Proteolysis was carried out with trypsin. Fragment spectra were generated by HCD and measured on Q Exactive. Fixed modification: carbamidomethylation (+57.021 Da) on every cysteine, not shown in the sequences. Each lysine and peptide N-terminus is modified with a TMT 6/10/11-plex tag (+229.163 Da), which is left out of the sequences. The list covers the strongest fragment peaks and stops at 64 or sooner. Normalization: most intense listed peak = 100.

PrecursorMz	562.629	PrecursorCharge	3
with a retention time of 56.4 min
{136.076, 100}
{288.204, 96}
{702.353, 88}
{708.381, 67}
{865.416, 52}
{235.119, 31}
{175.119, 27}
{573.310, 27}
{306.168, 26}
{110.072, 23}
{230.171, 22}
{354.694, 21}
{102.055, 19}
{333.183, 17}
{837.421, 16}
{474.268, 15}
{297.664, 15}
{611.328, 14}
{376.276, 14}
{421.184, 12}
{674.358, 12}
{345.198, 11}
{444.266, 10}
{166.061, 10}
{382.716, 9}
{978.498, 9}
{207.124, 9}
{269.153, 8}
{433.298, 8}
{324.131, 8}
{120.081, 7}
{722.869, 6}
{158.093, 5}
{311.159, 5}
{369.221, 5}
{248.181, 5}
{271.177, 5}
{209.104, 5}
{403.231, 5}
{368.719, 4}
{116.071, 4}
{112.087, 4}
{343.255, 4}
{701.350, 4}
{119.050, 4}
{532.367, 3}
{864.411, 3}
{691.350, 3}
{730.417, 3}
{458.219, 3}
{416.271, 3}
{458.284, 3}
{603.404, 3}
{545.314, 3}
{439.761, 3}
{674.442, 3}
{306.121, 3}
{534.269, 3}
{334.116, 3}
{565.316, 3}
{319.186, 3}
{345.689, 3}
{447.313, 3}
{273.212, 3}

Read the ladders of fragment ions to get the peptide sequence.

A neutral mass of 1684.865 Da follows from the precursor at m/z 562.629 with charge 3+.

Take water plus a proton (19.018) as the start and read the y series from the C-terminus:
y1 175.119: +156.101 = R
y2 288.204: +113.085 = L/I
y3 403.231: +115.027 = D
y4 474.268: +71.037 = A
y5 611.328: +137.060 = H
y6 708.381: +97.053 = P
Delta mass, final y ion to intact peptide (MH+): 977.49 = a stretch that the mass alone does not identify

Here is the b series, read from the N-terminus and starting from a proton (1.007):
b1 345.198: +344.191 = D with the terminal +229.16
b2 444.266: +99.068 = V
b3 573.310: +129.044 = E
b4 702.353: +129.043 = E
b5 865.416: +163.063 = Y
b6 978.498: +113.082 = L/I

Assigned peptide DVEEYIPHADLR, theoretical mass 1684.862 Da. The mass differences alone cannot distinguish L from I.

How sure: near certain
Marked peaks: 175.119 is y1; 288.204 is y2; 403.231 is y3; 474.268 is y4; 611.328 is y5; 306.168 is y5++; 708.381 is y6; 354.694 is y6++; 345.198 is b1; 444.266 is b2; 573.310 is b3; 702.353 is b4; 865.416 is b5; 978.498 is b6; 158.093 is y1-NH3; 271.177 is y2-NH3; 691.350 is y6-NH3; 345.689 is y6-H2O++; 416.271 is a2; 545.314 is a3; 674.358 is a4; 837.421 is a5; 207.124 is internal-PH-CO; 209.104 is internal-HA; 235.119 is internal-PH; 324.131 is internal-HAD; 421.184 is internal-PHAD; 534.269 is internal-PHADL; 102.055 is imm E; 110.072 is imm H; 112.087 is imm R-NH3; 136.076 is imm Y; 230.171 is tag ion